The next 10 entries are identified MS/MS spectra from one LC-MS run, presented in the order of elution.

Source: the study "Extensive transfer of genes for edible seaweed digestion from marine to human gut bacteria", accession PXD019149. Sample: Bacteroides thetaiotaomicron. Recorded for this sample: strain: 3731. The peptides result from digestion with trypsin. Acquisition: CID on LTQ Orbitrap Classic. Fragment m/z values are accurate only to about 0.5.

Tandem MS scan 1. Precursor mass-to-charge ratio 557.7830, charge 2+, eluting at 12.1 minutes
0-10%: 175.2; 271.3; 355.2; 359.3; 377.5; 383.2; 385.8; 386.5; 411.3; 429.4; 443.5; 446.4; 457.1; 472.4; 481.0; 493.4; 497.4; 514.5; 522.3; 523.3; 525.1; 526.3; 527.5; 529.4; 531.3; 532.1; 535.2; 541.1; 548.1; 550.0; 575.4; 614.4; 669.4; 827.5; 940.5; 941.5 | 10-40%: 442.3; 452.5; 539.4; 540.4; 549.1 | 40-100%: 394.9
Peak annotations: y1 +R (175.2) | y3 +AI (359.3) | y4 +S (446.4) | y7++ +GRE (394.9) | y8++ +N(deam) (452.5) | y9++ +G (481.0) | b6 (540.4) | b7 +E (669.4) | b9 +SA (827.5) | b10 +I (940.5) | y2-NH3 (271.3) | y4-NH3 (429.4) | precursor-H2O++ (549.1) | b10 13C (941.5)
Best hit: GPGN(deam)GRESAIR
Conf.: 0.98
Monoisotopic mass: 1113.5527 Da
Error: -1.1 ppm
Residues the ladder does not order: G1-P2, G5-R6

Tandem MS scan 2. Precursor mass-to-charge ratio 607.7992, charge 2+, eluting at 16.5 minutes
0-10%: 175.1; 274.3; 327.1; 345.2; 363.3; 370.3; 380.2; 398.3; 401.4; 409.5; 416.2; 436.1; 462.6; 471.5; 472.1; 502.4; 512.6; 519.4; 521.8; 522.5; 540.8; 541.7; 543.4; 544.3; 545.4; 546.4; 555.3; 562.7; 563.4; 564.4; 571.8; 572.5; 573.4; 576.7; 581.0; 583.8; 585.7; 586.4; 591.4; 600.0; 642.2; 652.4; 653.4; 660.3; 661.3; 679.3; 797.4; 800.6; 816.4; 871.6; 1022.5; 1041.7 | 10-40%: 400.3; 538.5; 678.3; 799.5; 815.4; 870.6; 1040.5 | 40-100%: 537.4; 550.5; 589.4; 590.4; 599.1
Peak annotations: y1 +R (175.1) | y4 +HPK (537.4) | y5 +D (652.4) | y6 +F (799.5) | y7 +A (870.6) | y8++ +A (471.5) | y9++ +T (521.8) | y10++ +G (550.5) | b4 (345.2) | b5 +A (416.2) | b6 +F (563.4) | b7 +D (678.3) | b8 +H (815.4) | b10 +PK (1040.5) | b5-H2O (398.3) | b6-H2O (545.4) | b7-H2O (660.3) | b8-H2O (797.4) | y3 or y6++ (400.3) | precursor-H2O++ (599.1) | y4 13C (538.5) | b6 13C (564.4) | y5 13C (653.4) | b7 13C (679.3) | y6 13C (800.6) | b8 13C (816.4) | y7 13C (871.6) | b10 13C (1041.7)
Best hit: N(deam)GTAAFDHPKR
Conf.: 0.98
Monoisotopic mass: 1213.5840 Da
Error: -0.1 ppm
Residues the ladder does not order: P9-K10

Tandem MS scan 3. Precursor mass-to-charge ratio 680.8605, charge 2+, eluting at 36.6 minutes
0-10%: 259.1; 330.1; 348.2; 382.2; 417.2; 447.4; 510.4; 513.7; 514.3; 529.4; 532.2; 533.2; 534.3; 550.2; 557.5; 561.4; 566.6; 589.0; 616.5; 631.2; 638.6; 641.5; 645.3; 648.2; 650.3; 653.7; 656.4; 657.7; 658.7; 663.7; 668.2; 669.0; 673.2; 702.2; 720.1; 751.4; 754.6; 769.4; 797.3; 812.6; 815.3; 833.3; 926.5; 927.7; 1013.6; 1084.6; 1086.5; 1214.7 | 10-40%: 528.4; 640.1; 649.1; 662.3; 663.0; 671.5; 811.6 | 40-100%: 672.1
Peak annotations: y5 (528.4) | y6 +I (641.5) | y8 +GL (811.6) | y9 +N(deam) (926.5) | y10 +S (1013.6) | y11 +A (1084.6) | y12++ +M(ox) (616.5) | b5 (550.2) | b8 +GLI (833.3) | y5-H2O (510.4) | b2-H2O (259.1) | b3-H2O (330.1) | b5-H2O (532.2) | b7-H2O (702.2) | b8-H2O (815.3) | precursor-H2O++ (672.1) | y5 13C (529.4) | y8 13C (812.6) | y9 13C (927.7)
Best hit: EM(ox)ASN(deam)GLIPGVKK
Conf.: 0.99
Monoisotopic mass: 1359.7068 Da
Error: -0.3 ppm
Residues the ladder does not order: G6-L7, P9-K13

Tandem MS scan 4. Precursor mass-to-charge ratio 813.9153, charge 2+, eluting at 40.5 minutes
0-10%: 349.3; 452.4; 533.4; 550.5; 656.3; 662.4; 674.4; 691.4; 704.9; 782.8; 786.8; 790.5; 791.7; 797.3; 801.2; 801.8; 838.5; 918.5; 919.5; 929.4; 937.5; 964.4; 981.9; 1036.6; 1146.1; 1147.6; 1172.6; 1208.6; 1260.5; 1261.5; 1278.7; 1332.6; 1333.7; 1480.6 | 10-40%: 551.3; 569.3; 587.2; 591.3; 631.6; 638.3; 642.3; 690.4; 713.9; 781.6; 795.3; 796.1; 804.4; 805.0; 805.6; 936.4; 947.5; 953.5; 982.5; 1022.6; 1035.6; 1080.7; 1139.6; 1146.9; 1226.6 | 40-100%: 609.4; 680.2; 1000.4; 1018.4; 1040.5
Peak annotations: y3 +TTK (349.3) | y5 +PY (609.4) | y6 +A (680.2) | y8 +GT (838.5) | y9 +N(deam) (953.5) | y10 +S (1040.5) | y11 +V (1139.6) | y12 +S (1226.6) | y14++ +TV (713.9) | b6 (587.2) | b7 +S (674.4) | b10 +N(deam)GT (947.5) | b11 +A (1018.4) | b13 +PY (1278.7) | b15 +TT (1480.6) | y5-H2O (591.3) | y6-H2O (662.4) | y9-NH3 (936.4) | y10-H2O (1022.6) | y12-H2O (1208.6) | y14-H2O++ (704.9) | b6-H2O (569.3) | b7-H2O (656.3) | b10-H2O (929.4) | b11-H2O (1000.4) | b13-H2O (1260.5) | a10 (919.5) | precursor-H2O++ (805.0) | y9-NH3 13C (937.5)
Best hit: TVTVSVSN(deam)GTAPYTTK
Conf.: 0.99
Monoisotopic mass: 1625.8148 Da
Error: +0.7 ppm
Residues the ladder does not order: T1-V2, T3-V4, G9-T10, P12-Y13

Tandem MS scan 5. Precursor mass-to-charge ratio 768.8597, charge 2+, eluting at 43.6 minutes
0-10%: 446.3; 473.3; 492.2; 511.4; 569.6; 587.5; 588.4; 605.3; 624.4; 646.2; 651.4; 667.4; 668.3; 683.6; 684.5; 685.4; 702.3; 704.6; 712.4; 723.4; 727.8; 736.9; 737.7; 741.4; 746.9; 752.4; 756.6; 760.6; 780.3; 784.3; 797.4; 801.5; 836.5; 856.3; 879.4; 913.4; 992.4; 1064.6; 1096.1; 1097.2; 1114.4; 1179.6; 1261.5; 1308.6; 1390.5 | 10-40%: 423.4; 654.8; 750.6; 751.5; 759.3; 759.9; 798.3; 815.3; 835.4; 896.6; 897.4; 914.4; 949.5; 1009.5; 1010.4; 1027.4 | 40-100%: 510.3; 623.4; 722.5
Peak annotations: y3 +M(ox)EK (423.4) | y4 +S (510.3) | y5 +I (623.4) | y6 +V (722.5) | y7 +L (835.4) | y8 +N (949.5) | y9 +N(deam) (1064.6) | y10 +D (1179.6) | y11 +E (1308.6) | y11++ (654.8) | y12++ +D (712.4) | b4 (473.3) | b6 +N(deam)N (702.3) | b7 +L (815.3) | b8 +V (914.4) | b9 +I (1027.4) | b10 +S (1114.4) | b11 +M(ox) (1261.5) | b12 +E (1390.5) | y4-H2O (492.2) | y5-H2O (605.3) | b7-H2O (797.4) | b7-NH3 (798.3) | b8-NH3 (897.4) | b9-H2O (1009.5) | b9-NH3 (1010.4) | precursor-H2O++ (759.9) | y4 13C (511.4) | y5 13C (624.4) | y6 13C (723.4) | y7 13C (836.5)
Best hit: IDEDN(deam)NLVISM(ox)EK
Conf.: 0.95
Monoisotopic mass: 1535.7025 Da
Error: +1.5 ppm
Residues the ladder does not order: none

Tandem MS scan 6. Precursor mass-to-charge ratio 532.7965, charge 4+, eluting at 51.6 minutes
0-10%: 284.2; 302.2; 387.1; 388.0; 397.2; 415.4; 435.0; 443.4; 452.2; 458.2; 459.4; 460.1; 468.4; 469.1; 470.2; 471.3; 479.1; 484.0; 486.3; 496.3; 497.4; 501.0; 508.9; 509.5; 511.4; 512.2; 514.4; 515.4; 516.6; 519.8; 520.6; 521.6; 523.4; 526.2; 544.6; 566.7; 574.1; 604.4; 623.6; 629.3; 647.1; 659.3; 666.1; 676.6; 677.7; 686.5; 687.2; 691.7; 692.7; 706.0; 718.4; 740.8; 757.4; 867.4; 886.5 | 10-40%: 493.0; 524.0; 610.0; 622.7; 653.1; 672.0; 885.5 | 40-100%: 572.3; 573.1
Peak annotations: y6 (718.4) | y10++ (544.6) | y11++ +G (573.1) | y12++ +V (622.7) | y13++ +Q (686.5) | y16+++ +VDK (572.3) | y17+++ +I (610.0) | y18+++ +E (653.1) | y19+++ +G (672.0) | b3 +N(deam)GE (302.2) | b4 +I (415.4) | b5 +V (514.4) | b7 +DK (757.4) | b8 +Q (885.5) | b9++ +V (493.0) | b8 13C (886.5)
Best hit: N(deam)GEIVDKQVGAVAKPVFVEK
Conf.: 0.95
Monoisotopic mass: 2127.1576 Da
Error: -0.3 ppm
Residues the ladder does not order: D6-K7, A11-K14, P15-K20

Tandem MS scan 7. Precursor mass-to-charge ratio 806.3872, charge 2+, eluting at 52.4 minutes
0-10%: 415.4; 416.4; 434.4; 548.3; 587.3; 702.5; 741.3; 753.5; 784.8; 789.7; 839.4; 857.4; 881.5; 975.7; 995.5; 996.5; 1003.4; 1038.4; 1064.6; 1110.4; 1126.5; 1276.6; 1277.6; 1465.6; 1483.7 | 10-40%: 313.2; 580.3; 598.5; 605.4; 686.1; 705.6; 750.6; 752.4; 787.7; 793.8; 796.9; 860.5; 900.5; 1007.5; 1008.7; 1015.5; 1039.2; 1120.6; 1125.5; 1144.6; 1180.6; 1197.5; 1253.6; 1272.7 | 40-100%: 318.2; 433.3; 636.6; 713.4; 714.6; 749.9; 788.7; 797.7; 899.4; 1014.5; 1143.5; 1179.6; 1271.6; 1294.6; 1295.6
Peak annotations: y4 (318.2) | y5 +N(deam) (433.3) | y6 +D (548.3) | y7 +G (605.4) | y8 +F (752.4) | y9 +F (899.4) | y10 +D (1014.5) | y11 +E (1143.5) | y12 +K (1271.6) | y12++ (636.6) | y13++ +V (686.1) | y14++ +G (714.6) | y15++ +A (749.9) | b6 (598.5) | b7 +D (713.4) | b8 +F (860.5) | b9 +F (1007.5) | b10 +G (1064.6) | b11 +D (1179.6) | b12 +N(deam) (1294.6) | b15 +GGG (1465.6) | y7-H2O (587.3) | y9-H2O (881.5) | y11-H2O (1125.5) | y12-H2O (1253.6) | b6-H2O (580.3) | b12-H2O (1276.6) | a4 (313.2) | precursor-H2O++ (797.7) | y5 13C (434.4) | y8 13C (753.5) | y9 13C (900.5) | b9 13C (1008.7) | y10 13C (1015.5) | y11 13C (1144.6) | b11 13C (1180.6) | y12 13C (1272.7) | b12 13C (1295.6)
Best hit: IAGVKEDFFGDN(deam)GGGK
Conf.: 0.99
Monoisotopic mass: 1610.7577 Da
Error: +1.4 ppm
Residues the ladder does not order: none

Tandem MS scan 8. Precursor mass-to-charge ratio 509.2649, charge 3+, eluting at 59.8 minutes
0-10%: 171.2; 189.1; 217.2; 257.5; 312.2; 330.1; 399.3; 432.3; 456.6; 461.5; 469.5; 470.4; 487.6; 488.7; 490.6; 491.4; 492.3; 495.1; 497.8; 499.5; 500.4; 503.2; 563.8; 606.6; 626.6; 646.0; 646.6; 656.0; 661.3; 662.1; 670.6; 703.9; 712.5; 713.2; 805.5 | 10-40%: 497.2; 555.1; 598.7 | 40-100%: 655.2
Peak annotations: y10++ (555.1) | y11++ +S (598.7) | y12++ +L (655.2) | y13++ +D (713.2) | b2 +TD (217.2) | b3 +L (330.1) | b9++ (490.6)
Best hit: TDLSSFSLKDLN(deam)GK
Conf.: 0.85
Competing matches: other (0.15)
Monoisotopic mass: 1524.7672 Da
Error: +3.7 ppm
Residues the ladder does not order: S5-K9, D10-K14

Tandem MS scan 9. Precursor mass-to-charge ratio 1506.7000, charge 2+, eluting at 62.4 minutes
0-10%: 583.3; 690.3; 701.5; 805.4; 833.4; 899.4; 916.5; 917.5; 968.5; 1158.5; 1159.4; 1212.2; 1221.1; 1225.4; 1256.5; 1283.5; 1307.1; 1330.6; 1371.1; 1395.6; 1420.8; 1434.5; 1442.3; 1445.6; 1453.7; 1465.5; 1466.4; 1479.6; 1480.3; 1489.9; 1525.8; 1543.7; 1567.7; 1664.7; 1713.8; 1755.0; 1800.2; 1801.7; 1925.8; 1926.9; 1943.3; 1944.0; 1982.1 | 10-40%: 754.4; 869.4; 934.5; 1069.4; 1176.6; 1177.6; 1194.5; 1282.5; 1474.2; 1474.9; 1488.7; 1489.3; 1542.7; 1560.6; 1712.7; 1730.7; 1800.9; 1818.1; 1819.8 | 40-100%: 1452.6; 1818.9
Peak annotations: y5 (583.3) | y7 +GN (754.4) | y8 +D (869.4) | y9 +V (968.5) | y10 +T (1069.4) | y12 +GV (1225.4) | y13 +G (1282.5) | y14 +I (1395.6) | y15 +G (1452.6) | y16 +N(deam) (1567.7) | y17 +P (1664.7) | y19 +PG (1818.9) | y24++ (1221.1) | y25++ +A (1256.5) | y26++ +T (1307.1) | y27++ +Q (1371.1) | y28++ +V (1420.8) | b8 (833.4) | b9 +T (934.5) | b11 +PY (1194.5) | b14 +PGP (1445.6) | b15 +N(deam) (1560.6) | b17 +GI (1730.7) | b20 +GGV (1944.0) | y19-H2O (1800.9) | b7-H2O (701.5) | b9-H2O (916.5) | b11-H2O (1176.6) | b13-H2O (1330.6) | b15-H2O (1542.7) | b17-H2O (1712.7) | b20-H2O (1925.8) | a8 (805.4) | y13 13C (1283.5) | y15 13C (1453.7) | y19 13C (1819.8)
Best hit: ATVQTAFNTPYPGPN(deam)GIGGVTVDGNSSDM(ox)K
Conf.: 0.99
Monoisotopic mass: 3011.3818 Da
Error: +1.2 ppm
Residues the ladder does not order: A1-T2, F7-N8, P10-Y11, P12-G13, G19-V20, G24-N25, S26-K30

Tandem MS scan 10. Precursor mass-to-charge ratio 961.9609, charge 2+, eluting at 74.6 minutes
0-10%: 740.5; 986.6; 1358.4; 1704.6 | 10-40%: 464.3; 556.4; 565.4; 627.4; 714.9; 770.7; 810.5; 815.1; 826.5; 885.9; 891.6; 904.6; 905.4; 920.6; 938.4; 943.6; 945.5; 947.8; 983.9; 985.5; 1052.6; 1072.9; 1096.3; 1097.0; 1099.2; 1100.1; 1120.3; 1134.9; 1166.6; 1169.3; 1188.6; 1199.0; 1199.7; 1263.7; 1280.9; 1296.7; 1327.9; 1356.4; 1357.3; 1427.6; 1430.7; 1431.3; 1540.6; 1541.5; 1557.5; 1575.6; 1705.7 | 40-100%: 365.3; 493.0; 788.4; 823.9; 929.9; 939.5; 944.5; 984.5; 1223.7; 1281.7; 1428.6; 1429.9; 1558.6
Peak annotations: y3 +FAK (365.3) | y4 +V (464.3) | y5 +T (565.4) | y7 +NM (810.5) | y8 +E (939.5) | y9 +I (1052.6) | y10 +N (1166.6) | y11 +N(deam) (1281.7) | y12 +M(ox) (1428.6) | y12++ (714.9) | y13 +F (1575.6) | y13++ (788.4) | y14++ +A (823.9) | b8 (984.5) | b13 (1558.6) | b14 +F (1705.7) | y11-H2O (1263.7) | y14-H2O++ (815.1) | b6-NH3 (740.5) | b13-H2O (1540.6) | b8 13C (985.5) | b13-H2O 13C (1541.5)
Best hit: YLAFM(ox)N(deam)NIENMTVFAK
Conf.: 0.85
Competing matches: YLAFM(ox)NN(deam)IENMTVFAK (0.05)
The site of the modification is ambiguous.
Monoisotopic mass: 1921.8954 Da
Error: +6.2 ppm
Residues the ladder does not order: Y1-L2, N10-M11, A15-K16